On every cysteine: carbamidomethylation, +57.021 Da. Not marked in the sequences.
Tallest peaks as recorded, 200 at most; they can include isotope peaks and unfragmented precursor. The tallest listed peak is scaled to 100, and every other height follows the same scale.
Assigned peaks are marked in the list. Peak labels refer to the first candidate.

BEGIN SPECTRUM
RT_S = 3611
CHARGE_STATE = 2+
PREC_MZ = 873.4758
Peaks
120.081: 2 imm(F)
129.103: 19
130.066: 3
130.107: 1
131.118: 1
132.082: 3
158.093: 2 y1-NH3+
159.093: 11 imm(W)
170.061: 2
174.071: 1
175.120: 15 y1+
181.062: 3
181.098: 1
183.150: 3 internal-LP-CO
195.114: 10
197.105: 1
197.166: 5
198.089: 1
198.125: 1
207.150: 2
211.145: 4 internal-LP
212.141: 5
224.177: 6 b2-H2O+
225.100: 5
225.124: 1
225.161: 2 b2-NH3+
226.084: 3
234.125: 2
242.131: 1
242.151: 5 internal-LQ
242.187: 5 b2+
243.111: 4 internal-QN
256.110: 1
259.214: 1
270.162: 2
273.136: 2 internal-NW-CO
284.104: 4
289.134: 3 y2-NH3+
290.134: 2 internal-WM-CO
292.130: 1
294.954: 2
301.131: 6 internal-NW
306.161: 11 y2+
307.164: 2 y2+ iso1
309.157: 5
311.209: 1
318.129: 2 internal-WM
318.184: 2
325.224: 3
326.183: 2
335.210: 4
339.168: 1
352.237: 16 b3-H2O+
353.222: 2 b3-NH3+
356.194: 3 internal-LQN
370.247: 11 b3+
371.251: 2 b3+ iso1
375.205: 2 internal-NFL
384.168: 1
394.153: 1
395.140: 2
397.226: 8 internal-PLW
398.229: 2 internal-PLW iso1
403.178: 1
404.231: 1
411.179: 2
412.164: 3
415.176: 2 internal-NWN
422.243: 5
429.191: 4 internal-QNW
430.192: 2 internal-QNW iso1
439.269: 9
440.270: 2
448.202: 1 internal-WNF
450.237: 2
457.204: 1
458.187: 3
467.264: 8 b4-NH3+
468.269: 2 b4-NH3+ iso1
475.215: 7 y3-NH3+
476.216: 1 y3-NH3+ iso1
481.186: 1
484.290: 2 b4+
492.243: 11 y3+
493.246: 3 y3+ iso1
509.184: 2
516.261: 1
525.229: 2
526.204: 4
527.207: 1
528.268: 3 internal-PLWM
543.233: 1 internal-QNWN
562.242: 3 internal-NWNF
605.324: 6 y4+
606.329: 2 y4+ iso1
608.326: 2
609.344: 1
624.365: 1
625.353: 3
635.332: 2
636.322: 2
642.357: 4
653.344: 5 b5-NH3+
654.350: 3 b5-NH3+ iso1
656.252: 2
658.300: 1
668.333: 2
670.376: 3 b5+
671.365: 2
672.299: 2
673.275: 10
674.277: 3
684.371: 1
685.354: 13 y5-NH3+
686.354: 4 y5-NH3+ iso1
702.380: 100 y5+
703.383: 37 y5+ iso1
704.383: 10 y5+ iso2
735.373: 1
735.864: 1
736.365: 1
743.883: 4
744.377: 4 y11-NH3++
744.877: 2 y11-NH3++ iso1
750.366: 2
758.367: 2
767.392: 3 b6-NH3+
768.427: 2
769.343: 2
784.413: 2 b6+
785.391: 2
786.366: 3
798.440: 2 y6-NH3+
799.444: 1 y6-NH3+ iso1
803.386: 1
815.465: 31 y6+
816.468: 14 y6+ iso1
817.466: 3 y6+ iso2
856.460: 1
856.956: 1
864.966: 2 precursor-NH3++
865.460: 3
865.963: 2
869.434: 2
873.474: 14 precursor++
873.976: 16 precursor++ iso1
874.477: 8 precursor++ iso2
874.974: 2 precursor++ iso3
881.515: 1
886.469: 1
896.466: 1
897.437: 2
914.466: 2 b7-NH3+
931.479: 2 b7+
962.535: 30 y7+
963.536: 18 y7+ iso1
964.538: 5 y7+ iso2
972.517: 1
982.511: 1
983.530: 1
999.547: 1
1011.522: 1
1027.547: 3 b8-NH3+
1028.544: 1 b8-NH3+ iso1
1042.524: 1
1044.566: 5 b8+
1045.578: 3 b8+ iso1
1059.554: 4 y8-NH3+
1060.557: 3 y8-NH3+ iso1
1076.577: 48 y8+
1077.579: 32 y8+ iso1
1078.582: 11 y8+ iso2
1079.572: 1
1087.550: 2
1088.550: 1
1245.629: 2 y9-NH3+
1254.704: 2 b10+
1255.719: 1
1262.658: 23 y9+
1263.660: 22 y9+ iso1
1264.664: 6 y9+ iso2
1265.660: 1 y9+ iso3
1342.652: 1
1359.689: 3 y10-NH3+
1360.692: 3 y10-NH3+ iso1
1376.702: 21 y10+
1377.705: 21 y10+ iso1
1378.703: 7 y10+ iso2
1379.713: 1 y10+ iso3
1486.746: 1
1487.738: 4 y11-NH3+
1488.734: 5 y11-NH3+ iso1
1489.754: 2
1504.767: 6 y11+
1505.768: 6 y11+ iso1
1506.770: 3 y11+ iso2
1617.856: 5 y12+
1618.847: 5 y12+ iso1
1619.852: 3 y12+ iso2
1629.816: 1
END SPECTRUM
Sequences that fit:
1. KLQNWNFLPLWMR (confidence 0.99)
Modified residues: none; Error: +7.7 ppm; Backbone bonds with an ion: 12 of 12; Source protein: Sodium-dependent phosphate transport protein 2B (SLC34A2, O95436); Residues: 586-598; Observed mass: 1744.937 Da; Order not fixed by the main ion series: none

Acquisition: Material from Homo sapiens was analysed. Protein digestion was performed with trypsin. Fragmentation was done with HCD.